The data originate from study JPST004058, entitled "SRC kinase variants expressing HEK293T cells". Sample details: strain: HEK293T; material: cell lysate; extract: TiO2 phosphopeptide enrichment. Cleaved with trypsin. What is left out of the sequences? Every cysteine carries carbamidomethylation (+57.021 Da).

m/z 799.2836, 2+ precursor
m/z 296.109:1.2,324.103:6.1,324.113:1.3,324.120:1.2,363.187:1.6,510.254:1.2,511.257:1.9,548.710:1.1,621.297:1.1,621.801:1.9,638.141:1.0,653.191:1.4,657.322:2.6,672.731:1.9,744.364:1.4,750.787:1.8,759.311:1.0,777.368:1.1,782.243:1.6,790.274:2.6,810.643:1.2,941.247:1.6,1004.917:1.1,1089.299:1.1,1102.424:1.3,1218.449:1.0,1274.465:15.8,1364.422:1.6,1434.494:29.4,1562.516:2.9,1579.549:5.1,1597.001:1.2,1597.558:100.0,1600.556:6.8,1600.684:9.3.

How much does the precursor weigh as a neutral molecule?
1596.553 Da, obtained as 2 × (m/z − 1.00728).

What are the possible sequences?
YCGDY[Phospho]DSFFESK
Match confidence: 99%
Lower-ranked matches: -

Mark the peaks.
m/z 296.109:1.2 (a2),324.103:6.1 (b2),324.113:1.3 (?),324.120:1.2 (?),363.187:1.6 (y3),510.254:1.2 (y4),511.257:1.9 (?),548.710:1.1 (?),621.297:1.1 (?),621.801:1.9 (?),638.141:1.0 (?),653.191:1.4 (?),657.322:2.6 (y5),672.731:1.9 (?),744.364:1.4 (y6),750.787:1.8 (?),759.311:1.0 (?),777.368:1.1 (?),782.243:1.6 (?),790.274:2.6 (parent-18(2+)),810.643:1.2 (?),941.247:1.6 (b7),1004.917:1.1 (?),1089.299:1.1 (?),1102.424:1.3 (y8),1218.449:1.0 (?),1274.465:15.8 (y10),1364.422:1.6 (b10),1434.494:29.4 (y11),1562.516:2.9 (?),1579.549:5.1 (?),1597.001:1.2 (?),1597.558:100.0 (parent),1600.556:6.8 (?),1600.684:9.3 (?).